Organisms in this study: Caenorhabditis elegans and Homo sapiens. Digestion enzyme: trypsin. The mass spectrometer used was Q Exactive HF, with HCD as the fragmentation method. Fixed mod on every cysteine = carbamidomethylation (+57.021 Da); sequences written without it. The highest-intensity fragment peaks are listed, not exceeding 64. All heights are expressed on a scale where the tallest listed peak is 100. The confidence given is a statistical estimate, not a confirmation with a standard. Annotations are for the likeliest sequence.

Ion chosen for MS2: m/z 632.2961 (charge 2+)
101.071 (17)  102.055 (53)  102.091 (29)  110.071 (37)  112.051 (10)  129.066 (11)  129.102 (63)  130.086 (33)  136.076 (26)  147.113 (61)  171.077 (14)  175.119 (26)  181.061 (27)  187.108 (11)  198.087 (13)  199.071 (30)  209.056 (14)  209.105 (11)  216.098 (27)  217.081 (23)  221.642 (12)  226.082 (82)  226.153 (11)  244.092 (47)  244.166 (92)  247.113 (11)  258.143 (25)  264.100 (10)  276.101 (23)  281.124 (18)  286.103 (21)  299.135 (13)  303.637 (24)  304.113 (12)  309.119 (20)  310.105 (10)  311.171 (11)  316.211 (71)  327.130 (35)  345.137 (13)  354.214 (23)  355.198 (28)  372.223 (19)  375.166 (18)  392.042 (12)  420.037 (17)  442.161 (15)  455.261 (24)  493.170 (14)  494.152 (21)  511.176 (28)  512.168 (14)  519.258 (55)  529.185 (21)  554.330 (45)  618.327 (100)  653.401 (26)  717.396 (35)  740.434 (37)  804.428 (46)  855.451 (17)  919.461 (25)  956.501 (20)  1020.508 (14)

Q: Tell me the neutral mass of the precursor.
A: 1262.578 Da. Working: subtract the proton mass 1.00728 from the m/z, then multiply by 2.

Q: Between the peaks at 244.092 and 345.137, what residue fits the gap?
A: Subtraction gives 101.045, which matches the residue mass of threonine (T) (101.048).

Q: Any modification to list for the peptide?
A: Yes, list oxidation on M8.

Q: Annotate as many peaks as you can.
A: 147.113 -> y1 +K, 244.166 -> y2 +P, 372.223 -> y3 +Q, 519.258 -> y4 +M[Oxidation], 618.327 -> y5 +V, 717.396 -> y6 +V, 804.428 -> y7 +S, 919.461 -> y8 +D, 1020.508 -> y9 +T, 244.092 -> b2 +EN, 345.137 -> b3 +T, 129.102 -> y1-H2O, 130.086 -> y1-NH3, 226.153 -> y2-H2O, 354.214 -> y3-H2O, 355.198 -> y3-NH3, 455.261 -> y4-CH4SO, 554.330 -> y5-CH4SO, 653.401 -> y6-CH4SO, 740.434 -> y7-CH4SO, 855.451 -> y8-CH4SO, 956.501 -> y9-CH4SO, 226.082 -> b2-H2O, 327.130 -> b3-H2O, 442.161 -> b4-H2O, 529.185 -> b5-H2O, 102.055 -> a1, 216.098 -> a2, 187.108 -> internal-SV, 199.071 -> internal-TD-H2O, 217.081 -> internal-TD, 247.113 -> internal-VM[Oxidation], 276.101 -> internal-M[Oxidation]Q, 286.103 -> internal-TDS-H2O, 304.113 -> internal-TDS, 375.166 -> internal-VM[Oxidation]Q, 101.071 -> imm Q

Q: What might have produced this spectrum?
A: ENTDSVVM[Oxidation]QPK (prob. 0.99)

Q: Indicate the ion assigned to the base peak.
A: The signal at m/z 618.327 corresponds to y5, namely the last 5 residues (VMQPK), charge 1+.